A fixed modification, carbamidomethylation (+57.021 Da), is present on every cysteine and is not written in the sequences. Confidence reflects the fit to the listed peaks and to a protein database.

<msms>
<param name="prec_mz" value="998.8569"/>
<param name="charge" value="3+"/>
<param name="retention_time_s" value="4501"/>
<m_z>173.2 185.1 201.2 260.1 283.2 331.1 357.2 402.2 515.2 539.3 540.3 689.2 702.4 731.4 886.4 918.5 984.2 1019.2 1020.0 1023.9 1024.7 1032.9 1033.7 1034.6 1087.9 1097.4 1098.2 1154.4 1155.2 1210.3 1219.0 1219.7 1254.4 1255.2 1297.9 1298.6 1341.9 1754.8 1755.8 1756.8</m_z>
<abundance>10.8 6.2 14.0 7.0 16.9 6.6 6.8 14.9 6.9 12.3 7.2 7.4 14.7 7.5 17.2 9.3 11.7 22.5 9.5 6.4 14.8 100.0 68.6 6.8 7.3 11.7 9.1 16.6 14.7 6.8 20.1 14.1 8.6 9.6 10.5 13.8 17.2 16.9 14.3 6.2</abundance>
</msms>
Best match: SLLSSAENEPPVPLVSNWRPPQPIN[Ammonia-loss]NR (0.10); alternatively SLLSSAENEPPVPLVSNWRPPQPINN[Ammonia-loss]R (0.10); alternatively SLLSSAENEPPVPLVSNWRPPQ[Ammonia-loss]PINNR (0.10); alternatively another sequence or form (0.70)
Ion assignments (first sequence): 918.5 -> y8, 731.4 -> y12^2+, 886.4 -> y15^2+, 984.2 -> y17^2+, 1032.9 -> y18^2+, 1097.4 -> y19^2+, 1154.4 -> y20^2+, 1219.0 -> y21^2+, 1254.4 -> y22^2+, 1297.9 -> y23^2+, 201.2 -> b2, 173.2 -> a2

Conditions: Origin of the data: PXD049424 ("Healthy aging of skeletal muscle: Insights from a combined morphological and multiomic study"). The origin of the sample is Homo sapiens. Experimental condition: material: skeletal muscle biopsy; clinical group: healthy (no neuromuscular disorder); extract: whole tissue protein lysate, tryptic digest. Enzyme used for proteolysis: trypsin. Measured on Orbitrap Fusion Lumos (HCD). MS2 resolution: low (0.5 m/z tolerance).